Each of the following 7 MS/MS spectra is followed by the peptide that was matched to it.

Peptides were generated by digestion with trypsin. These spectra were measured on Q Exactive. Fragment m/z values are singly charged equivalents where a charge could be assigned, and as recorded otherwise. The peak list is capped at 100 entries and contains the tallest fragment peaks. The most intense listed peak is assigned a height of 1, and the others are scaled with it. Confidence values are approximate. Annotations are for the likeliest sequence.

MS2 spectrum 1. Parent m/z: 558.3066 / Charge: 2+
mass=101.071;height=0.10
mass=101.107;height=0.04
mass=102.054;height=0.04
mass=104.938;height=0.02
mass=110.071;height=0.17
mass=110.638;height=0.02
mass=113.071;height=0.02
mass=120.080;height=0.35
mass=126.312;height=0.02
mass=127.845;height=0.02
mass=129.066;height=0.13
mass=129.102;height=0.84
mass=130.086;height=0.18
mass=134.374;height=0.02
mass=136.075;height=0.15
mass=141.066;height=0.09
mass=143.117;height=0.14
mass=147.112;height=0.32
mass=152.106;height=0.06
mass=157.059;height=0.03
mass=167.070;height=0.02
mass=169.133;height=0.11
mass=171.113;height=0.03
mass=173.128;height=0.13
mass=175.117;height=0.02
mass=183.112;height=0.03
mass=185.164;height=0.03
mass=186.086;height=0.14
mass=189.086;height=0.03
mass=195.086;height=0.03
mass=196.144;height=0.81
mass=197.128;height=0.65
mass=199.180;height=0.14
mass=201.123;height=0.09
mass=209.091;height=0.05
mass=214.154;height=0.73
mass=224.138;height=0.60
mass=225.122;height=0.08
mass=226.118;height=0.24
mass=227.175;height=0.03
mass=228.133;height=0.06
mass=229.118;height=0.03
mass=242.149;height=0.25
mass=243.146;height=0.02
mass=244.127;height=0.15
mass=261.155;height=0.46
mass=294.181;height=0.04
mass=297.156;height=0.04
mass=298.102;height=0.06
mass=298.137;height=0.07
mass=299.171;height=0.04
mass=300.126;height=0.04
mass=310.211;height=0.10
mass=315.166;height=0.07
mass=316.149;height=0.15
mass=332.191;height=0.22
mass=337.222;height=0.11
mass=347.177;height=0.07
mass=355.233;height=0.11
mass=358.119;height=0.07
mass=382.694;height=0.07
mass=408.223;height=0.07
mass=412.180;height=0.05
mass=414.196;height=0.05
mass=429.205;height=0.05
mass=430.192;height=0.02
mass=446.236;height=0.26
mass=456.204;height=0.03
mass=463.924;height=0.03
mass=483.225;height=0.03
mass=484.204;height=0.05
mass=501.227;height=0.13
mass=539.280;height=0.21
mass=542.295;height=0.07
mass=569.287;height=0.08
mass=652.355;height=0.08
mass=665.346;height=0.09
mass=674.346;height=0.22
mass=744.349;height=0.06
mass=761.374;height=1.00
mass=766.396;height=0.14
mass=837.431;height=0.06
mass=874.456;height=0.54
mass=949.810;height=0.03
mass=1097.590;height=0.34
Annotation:
101.071	a1
101.107	imm(K)
129.102	y1-H2O
130.086	y1-NH3
147.112	y1
173.128	internal IS-CO
183.112	internal IS-H2O
186.086	internal NA
199.180	internal LI-CO
201.123	internal IS
214.154	a2
224.138	b2-H2O
225.122	b2-NH3
227.175	internal LI
228.133	internal LN
229.118	internal DL
242.149	b2
243.146	y2-H2O
244.127	y2-NH3
261.155	y2
298.137	internal ISD-H2O
299.171	internal LNA
315.166	y3-NH3
316.149	internal ISD
332.191	y3
337.222	b3-H2O
355.233	b3
414.196	internal DLNA
429.205	y4-NH3
430.192	internal SDLN
446.236	y4
539.280	b5-H2O
542.295	y5-NH3
652.355	b6-H2O
674.346	y6
744.349	y7-NH3
761.374	y7
766.396	b7-H2O
874.456	y8
Possible sequences:
1. QLISDLNANK [secure, 99%]
Mods: none

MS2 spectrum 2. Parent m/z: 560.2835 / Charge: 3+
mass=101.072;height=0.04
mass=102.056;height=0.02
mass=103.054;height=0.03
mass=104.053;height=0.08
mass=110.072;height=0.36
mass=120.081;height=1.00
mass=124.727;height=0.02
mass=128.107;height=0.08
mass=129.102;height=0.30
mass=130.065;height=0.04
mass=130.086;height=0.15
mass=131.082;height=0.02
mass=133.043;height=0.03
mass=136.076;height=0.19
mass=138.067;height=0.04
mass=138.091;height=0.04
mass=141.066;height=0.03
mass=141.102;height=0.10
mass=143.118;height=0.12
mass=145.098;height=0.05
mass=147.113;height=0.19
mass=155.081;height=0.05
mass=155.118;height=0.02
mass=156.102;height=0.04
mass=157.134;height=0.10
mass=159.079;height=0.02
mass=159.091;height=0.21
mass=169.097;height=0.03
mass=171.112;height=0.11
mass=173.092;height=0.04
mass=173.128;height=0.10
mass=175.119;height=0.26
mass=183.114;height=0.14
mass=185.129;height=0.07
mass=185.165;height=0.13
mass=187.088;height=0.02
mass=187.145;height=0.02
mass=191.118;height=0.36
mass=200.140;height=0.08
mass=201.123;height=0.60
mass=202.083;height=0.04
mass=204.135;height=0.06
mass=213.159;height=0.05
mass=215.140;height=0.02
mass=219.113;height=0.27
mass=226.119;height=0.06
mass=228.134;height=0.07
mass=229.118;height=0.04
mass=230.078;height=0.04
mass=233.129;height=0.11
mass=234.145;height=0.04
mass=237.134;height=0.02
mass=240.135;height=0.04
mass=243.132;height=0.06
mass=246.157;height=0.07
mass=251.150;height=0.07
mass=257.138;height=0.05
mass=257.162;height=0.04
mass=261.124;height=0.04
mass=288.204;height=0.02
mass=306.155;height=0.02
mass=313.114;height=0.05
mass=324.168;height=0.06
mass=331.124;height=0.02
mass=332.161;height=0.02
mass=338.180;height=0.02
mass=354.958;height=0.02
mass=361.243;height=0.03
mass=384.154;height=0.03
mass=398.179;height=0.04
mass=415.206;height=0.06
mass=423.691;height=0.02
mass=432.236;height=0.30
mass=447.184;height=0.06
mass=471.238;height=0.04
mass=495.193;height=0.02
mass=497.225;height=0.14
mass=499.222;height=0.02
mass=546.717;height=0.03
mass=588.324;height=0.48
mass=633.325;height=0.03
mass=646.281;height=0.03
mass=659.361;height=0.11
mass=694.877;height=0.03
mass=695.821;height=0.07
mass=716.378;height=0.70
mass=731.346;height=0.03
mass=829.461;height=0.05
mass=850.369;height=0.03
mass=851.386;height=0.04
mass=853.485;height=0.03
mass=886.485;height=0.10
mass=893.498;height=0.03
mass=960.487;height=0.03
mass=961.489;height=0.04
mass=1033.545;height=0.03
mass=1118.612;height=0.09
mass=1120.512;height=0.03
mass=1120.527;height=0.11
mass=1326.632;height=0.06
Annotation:
104.053	imm(M)
120.081	imm(F)
157.134	a2
159.091	imm(W)
175.119	y1
185.129	b2
228.134	internal GLG
246.157	y2
313.114	internal NDT-H2O
331.124	internal NDT
415.206	y3-NH3
432.236	y3
495.193	internal DTMF
588.324	y5
633.325	y12^2
646.281	b6
659.361	y6
716.378	y7
829.461	y8
850.369	b8
886.485	y9
1033.545	y10
Possible sequences:
1. IANDTMFGLGAGVWAR [secure, 99%]
Mods: none

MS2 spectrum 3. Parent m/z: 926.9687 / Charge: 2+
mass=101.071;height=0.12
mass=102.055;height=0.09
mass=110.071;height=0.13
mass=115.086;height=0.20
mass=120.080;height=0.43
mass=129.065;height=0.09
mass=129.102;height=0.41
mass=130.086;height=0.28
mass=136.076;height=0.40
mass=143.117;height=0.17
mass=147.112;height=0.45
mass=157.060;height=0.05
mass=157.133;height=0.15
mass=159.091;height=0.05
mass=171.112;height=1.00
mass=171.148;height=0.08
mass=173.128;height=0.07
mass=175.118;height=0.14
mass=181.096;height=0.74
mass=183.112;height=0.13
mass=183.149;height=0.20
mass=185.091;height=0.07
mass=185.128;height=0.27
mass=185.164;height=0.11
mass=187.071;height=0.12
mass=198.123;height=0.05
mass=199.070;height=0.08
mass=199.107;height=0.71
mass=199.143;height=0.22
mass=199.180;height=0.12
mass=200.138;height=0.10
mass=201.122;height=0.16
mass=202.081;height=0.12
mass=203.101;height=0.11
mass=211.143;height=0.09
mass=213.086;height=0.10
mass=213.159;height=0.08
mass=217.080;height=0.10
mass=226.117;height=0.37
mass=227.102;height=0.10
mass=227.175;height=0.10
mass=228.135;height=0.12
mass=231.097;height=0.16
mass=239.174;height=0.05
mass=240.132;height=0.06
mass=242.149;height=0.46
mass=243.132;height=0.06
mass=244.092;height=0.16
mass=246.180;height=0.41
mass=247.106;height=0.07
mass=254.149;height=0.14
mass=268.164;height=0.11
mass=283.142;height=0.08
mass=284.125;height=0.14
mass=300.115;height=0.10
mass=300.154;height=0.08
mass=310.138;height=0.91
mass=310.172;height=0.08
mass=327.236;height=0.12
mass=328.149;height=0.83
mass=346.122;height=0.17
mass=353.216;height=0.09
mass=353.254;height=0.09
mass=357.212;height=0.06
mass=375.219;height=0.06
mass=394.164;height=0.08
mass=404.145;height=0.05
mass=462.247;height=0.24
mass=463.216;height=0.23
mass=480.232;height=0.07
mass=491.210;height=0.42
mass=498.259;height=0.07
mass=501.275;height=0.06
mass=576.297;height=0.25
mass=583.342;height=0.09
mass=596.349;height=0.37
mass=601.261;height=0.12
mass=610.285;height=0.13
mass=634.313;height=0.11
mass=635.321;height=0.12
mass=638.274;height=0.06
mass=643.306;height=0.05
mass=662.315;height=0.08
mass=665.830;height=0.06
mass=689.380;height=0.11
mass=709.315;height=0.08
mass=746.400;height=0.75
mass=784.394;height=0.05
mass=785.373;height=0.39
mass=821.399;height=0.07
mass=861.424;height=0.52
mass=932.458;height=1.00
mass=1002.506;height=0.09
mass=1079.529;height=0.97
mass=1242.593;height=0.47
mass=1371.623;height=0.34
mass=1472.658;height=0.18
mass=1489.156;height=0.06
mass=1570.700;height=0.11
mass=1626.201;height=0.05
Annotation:
102.055	imm(E)
120.080	imm(F)
129.102	y1-H2O
130.086	y1-NH3
136.076	imm(Y)
143.117	a2
147.112	y1
171.112	b2
244.092	internal ADG
246.180	y2
268.164	internal GIP
310.138	internal PTE-H2O
328.149	internal PTE
357.212	y3-H2O
375.219	y3
462.247	y4
491.210	internal PTEY
576.297	y5
638.274	internal PTEYF
689.380	y6
709.315	internal PTEYFA
746.400	y7
785.373	y14^2
861.424	y8
932.458	y9
1079.529	y10
1242.593	y11
1371.623	y12
Possible sequences:
1. IGIPTEYFADGLNSEVK [secure, 99%]
Mods: none

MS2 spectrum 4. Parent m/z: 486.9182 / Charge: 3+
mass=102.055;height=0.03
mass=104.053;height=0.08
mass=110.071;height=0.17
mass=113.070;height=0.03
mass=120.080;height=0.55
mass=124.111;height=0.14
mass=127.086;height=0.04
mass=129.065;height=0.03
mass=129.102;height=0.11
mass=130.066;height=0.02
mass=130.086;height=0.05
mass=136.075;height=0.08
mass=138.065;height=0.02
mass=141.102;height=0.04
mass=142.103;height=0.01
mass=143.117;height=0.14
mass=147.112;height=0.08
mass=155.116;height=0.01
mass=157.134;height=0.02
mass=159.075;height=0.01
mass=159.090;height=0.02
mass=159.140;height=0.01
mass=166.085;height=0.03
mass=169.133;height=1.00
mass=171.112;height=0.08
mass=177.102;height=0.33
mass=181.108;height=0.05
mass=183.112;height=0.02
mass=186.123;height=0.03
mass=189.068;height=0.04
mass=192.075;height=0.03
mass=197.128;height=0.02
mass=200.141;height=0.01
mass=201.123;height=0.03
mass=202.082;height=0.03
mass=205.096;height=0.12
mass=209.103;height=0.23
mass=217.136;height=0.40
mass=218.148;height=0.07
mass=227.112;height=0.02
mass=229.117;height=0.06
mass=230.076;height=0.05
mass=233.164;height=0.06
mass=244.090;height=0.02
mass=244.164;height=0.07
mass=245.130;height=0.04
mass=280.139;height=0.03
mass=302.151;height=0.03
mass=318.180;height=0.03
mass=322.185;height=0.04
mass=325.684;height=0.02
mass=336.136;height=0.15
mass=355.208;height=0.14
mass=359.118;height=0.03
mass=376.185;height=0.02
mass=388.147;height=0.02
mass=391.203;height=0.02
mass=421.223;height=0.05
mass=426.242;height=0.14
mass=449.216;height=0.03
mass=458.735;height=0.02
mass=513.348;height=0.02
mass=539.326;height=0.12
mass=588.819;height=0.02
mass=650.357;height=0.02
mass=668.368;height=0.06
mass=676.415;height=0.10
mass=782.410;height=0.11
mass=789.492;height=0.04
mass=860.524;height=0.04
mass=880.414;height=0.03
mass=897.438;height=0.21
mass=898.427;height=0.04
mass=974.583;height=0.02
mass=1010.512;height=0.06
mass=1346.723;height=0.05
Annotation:
102.055	imm(E)
104.053	imm(M)
110.071	imm(H)
120.080	imm(F)
129.102	y1-H2O
130.086	y1-NH3
147.112	y1
201.123	y2-NH3
217.136	a2
218.148	y2
245.130	b2
280.139	internal AHA
302.151	b3
318.180	internal GFI
322.185	internal IAH
325.684	y6-H2O^2
336.136	internal MGF
355.208	y3
359.118	internal DNE
376.185	internal FID
421.223	a4
426.242	y4
449.216	b4
539.326	y5
650.357	y6-H2O
668.368	y6
782.410	y7
880.414	y8-NH3
897.438	y8
1010.512	y9
Possible sequences:
1. LMGFIDNEIAHAK [secure, 99%]
Mods: none

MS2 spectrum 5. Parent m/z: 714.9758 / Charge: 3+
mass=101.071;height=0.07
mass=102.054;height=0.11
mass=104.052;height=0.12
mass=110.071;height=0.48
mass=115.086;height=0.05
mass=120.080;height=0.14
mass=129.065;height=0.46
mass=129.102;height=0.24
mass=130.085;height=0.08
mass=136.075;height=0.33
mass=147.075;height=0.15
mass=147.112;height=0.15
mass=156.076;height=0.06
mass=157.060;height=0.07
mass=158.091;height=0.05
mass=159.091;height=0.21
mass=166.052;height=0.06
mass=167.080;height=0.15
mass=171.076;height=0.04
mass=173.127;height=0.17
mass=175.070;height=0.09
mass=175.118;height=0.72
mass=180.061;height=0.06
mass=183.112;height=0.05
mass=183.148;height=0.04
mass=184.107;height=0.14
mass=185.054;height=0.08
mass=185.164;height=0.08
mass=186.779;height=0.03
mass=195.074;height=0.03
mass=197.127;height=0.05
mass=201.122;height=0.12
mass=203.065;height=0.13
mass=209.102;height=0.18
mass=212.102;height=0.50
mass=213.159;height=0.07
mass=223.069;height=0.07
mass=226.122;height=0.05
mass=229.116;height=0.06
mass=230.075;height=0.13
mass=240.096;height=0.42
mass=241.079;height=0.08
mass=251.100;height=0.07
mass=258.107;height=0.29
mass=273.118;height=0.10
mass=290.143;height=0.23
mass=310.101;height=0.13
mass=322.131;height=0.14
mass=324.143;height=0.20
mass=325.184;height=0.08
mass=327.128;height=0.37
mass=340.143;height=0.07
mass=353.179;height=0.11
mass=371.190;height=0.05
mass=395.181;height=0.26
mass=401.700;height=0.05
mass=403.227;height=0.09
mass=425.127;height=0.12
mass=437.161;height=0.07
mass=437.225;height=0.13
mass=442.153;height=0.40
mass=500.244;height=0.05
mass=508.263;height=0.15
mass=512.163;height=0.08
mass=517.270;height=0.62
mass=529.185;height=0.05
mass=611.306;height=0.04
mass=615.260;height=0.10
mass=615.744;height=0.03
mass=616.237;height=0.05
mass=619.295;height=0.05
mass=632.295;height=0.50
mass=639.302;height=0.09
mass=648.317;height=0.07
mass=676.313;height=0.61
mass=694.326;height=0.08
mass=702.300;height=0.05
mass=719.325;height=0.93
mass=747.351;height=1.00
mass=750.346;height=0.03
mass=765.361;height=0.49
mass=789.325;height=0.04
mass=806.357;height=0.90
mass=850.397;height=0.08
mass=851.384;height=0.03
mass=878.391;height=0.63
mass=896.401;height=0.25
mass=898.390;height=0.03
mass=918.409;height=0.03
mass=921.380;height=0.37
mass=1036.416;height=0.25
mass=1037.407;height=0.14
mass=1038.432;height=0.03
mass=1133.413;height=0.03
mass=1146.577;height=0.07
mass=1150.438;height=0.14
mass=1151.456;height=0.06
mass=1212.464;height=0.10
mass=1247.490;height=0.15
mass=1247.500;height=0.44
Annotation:
101.071	imm(Q)
102.054	a1
104.052	imm(M)
110.071	imm(H)
147.075	internal SS-CO
157.060	internal SS-H2O
158.091	y1-NH3
159.091	imm(W)
175.070	internal SS
175.118	y1
184.107	internal PN-CO
185.054	internal DS-H2O
201.122	internal ID-CO
203.065	internal DS
209.102	internal HA
212.102	internal PN
229.116	internal ID
230.075	internal ND
240.096	b2-H2O
241.079	b2-NH3
258.107	b2
273.118	y2-NH3
290.143	y2
324.143	internal WH
327.128	internal PND
340.143	internal HAM
353.179	b3-H2O
371.190	b3
395.181	internal WHA
403.227	y3
437.225	internal LWH
442.153	internal PNDD
500.244	y4-NH3
508.263	internal LWHA
517.270	y4
529.185	internal PNDDS
615.744	y11-NH3^2
632.295	y5
676.313	b5-H2O
694.326	b5
702.300	y6-NH3
719.325	y6
747.351	b6-H2O
765.361	b6
789.325	y7-NH3
806.357	y7
878.391	b7-H2O
896.401	b7
921.380	y8
1036.416	y9
1247.500	y11
Possible sequences:
1. EQLWHAMPNDDSSDNIDR [secure, 99%]
Mods: none

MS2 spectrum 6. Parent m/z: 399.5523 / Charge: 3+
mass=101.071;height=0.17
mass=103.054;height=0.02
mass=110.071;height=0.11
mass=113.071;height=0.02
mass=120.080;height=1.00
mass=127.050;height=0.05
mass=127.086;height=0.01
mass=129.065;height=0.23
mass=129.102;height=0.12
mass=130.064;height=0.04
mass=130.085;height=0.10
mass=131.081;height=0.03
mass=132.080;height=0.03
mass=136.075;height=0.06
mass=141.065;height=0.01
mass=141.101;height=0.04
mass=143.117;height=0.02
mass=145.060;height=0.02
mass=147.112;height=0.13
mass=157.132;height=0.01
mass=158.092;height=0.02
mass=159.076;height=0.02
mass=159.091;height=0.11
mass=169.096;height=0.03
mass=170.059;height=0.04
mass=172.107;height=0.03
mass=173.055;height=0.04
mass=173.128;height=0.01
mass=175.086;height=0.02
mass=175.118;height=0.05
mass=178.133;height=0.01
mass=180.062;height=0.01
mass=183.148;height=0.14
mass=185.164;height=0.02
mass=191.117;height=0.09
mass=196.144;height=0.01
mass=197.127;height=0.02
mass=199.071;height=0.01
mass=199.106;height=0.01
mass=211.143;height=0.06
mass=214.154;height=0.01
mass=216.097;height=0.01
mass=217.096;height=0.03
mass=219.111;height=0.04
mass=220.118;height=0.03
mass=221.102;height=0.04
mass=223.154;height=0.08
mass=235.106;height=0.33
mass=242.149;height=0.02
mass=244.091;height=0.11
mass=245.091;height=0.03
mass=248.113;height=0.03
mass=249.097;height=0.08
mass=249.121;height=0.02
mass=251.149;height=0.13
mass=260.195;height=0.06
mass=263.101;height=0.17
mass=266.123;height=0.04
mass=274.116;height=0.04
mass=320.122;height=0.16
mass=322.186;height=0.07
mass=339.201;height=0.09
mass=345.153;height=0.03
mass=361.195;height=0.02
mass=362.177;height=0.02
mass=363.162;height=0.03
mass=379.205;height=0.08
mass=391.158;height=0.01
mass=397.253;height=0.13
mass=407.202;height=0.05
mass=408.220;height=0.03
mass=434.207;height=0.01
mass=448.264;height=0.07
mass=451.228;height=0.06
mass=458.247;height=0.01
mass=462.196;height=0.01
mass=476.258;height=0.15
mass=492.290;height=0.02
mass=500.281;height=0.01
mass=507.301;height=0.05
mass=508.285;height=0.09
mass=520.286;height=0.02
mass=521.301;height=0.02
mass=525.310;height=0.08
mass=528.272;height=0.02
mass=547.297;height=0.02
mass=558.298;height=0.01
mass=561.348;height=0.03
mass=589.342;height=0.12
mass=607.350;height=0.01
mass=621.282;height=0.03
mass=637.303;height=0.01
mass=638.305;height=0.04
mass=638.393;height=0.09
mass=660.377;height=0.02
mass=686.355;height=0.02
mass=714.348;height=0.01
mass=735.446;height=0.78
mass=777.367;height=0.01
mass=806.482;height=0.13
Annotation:
101.071	a2
110.071	imm(H)
120.080	imm(F)
129.065	b2
129.102	y1-H2O
130.085	y1-NH3
141.101	internal AP-CO
145.060	internal GD-CO
147.112	y1
169.096	internal AP
173.055	internal GD
183.148	internal PL-CO
191.117	internal FA-CO
211.143	internal PL
214.154	internal LQ-CO
216.097	a3
219.111	internal FA
223.154	internal HI-CO
235.106	internal DF-CO
242.149	internal LQ
244.091	b3
251.149	internal HI
260.195	y2
263.101	internal DF
266.123	internal QH
320.122	internal GDF
339.201	internal PLQ
363.162	a4
379.205	internal LQH
391.158	b4
397.253	y3
462.196	b5
476.258	internal PLQH
492.290	internal LQHI
507.301	y4-H2O
508.285	y4-NH3
525.310	y4
589.342	internal PLQHI
638.393	y5
735.446	y6
806.482	y7
Possible sequences:
1. AGDFAPLQHIK [secure, 99%]
Mods: none

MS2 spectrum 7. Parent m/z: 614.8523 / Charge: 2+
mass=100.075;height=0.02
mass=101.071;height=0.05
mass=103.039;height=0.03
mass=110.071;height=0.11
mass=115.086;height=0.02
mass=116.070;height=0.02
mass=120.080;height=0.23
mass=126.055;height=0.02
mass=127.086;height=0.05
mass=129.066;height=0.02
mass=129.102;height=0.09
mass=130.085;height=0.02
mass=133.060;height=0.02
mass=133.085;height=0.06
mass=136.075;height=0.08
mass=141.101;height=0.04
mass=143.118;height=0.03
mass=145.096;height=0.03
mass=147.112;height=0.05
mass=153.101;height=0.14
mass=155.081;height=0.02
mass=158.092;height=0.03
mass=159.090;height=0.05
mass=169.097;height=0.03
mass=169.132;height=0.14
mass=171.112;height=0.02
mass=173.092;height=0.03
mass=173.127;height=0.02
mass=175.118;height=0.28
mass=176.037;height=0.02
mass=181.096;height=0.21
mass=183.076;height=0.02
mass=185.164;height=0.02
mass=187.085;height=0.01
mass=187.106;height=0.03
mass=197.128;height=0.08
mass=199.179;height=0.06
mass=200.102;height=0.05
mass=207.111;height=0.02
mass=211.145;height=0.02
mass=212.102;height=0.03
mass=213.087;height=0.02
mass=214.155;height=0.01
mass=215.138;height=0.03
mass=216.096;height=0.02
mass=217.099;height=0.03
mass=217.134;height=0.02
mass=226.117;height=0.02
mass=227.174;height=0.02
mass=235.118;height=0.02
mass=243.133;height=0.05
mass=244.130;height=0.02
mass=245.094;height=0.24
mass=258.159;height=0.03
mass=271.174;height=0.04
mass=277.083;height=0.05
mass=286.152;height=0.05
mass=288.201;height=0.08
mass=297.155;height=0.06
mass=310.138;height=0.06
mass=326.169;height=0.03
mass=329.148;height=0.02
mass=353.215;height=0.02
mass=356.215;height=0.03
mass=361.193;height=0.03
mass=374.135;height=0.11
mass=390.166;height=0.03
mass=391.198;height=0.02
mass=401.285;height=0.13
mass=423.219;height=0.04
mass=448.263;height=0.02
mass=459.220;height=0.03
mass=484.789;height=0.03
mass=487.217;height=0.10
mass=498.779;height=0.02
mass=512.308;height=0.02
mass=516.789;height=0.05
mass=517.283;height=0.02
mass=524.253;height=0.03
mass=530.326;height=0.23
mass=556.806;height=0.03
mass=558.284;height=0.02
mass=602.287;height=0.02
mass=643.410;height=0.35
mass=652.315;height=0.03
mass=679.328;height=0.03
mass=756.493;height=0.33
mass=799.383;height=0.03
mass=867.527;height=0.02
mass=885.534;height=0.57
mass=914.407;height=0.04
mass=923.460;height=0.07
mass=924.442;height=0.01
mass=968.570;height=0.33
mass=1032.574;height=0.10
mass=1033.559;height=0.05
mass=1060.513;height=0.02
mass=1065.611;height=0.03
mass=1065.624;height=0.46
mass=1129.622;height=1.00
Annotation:
158.092	y1-NH3
169.132	a2
175.118	y1
197.128	b2
199.179	internal LI-CO
215.138	internal EL-CO
217.099	internal PM[Oxidation]-CO
227.174	internal LI
243.133	internal EL
245.094	internal PM[Oxidation]
271.174	y2-NH3
277.083	internal M[Oxidation]E
288.201	y2
356.215	internal ELI
374.135	internal PM[Oxidation]E
390.166	internal M[Oxidation]EL
401.285	y3
484.789	y8-CH4SO^2
487.217	internal PM[Oxidation]EL
516.789	y8^2
530.326	y4
556.806	y9-NH3^2
643.410	y5
756.493	y6
867.527	y7-H2O
885.534	y7
968.570	y8-CH4SO
1032.574	y8
1065.624	y9-CH4SO
1129.622	y9
Possible sequences:
1. VPM[Oxidation]ELIELIR [secure, 99%]
Mods: oxidation on M3